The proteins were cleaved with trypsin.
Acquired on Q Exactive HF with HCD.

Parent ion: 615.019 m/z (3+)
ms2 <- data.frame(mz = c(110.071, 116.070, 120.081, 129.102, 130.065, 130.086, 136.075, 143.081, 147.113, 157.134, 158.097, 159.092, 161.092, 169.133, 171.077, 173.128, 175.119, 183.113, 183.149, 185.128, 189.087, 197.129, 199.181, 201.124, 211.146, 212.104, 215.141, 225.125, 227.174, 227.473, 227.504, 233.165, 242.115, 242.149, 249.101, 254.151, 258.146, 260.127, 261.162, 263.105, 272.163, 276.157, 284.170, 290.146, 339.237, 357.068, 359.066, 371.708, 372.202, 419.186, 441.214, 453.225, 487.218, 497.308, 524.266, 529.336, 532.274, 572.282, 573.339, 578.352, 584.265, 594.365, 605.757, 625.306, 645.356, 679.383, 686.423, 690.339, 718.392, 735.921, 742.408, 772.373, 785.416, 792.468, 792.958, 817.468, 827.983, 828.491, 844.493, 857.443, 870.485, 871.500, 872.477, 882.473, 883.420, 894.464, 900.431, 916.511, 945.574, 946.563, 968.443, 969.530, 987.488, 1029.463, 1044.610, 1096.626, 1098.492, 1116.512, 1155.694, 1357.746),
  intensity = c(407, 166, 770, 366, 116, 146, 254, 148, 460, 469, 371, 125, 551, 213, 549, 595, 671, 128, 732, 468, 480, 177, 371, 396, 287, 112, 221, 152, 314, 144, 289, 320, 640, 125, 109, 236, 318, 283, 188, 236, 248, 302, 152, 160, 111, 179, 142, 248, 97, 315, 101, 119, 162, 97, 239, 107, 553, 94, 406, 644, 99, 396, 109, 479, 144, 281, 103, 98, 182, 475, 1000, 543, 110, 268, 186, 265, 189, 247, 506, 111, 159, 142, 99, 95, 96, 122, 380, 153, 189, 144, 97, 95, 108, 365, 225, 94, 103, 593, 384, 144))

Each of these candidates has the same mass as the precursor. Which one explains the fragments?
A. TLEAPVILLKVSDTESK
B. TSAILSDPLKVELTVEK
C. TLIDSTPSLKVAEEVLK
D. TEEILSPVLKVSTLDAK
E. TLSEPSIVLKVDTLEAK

B, i.e. TSAILSDPLKVELTVEK.

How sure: firm
Fragment matches:
578.35  y10++
242.12  b3-H2O
161.09  a2
171.08  b2-H2O
189.09  b2
735.92  y13++
147.11  y1
1155.69  y10
129.10  y1-H2O
258.15  y2-H2O
276.16  y2
260.13  b3
679.38  y12++
792.47  y14++
817.47  y7
272.16  int(SAI)
828.49  y15++ isotope
254.15  int(SAI-H2O)
827.98  y15++
945.57  y8
718.39  y6
130.09  y1-NH3
1357.75  y12
871.50  y16++
339.24  int(PLK)
785.42  b8